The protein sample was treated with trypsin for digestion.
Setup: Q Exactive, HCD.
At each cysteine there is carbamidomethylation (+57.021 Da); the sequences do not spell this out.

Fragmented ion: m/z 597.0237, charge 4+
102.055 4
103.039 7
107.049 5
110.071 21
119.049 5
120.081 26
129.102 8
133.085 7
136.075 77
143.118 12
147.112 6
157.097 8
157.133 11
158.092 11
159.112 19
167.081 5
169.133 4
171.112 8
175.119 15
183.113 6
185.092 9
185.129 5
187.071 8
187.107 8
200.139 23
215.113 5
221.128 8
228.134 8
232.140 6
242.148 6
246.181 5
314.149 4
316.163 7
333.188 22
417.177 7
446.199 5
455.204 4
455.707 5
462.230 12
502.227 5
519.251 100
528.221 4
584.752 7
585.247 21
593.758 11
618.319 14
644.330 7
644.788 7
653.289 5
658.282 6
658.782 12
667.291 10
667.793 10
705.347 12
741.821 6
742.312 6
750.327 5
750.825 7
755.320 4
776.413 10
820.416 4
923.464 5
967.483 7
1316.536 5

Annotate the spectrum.
102.055  imm(E)
110.071  imm(H)
120.081  imm(F)
129.102  internal-VG-CO
136.075  imm(Y)
157.097  internal-VG
158.092  y1-NH3
159.112  internal-SV-CO
167.081  internal-PS-H2O
175.119  y1
185.092  internal-PS
187.071  internal-GE
187.107  internal-SV
215.113  y2-NH3
232.140  y2
316.163  y3-NH3
333.188  y3
446.199  b7-H2O++
455.204  b7++
455.707  b7++ M+1
462.230  y4
502.227  y5-NH3
519.251  y5
528.221  b4
584.752  b9-H2O++
585.247  b9-NH3++
593.758  b9++
618.319  y6
658.282  b10-H2O++
658.782  b10-NH3++
667.291  b10++
667.793  b10++ M+1
705.347  y7
750.327  b12-H2O++
750.825  b12-NH3++
755.320  b6-NH3

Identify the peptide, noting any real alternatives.
1. QDHFMLHYNFPSYSVGETGR, 0.99

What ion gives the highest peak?
m/z: 519.251 | Ion: y5 | Description: the last 5 residues (GETGR), charge 1+

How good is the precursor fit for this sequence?
The calculated value is m/z 597.0234, and the resulting error is +0.5 ppm.

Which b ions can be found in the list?
b4, b7, b9 and b10.

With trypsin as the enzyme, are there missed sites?
There are none.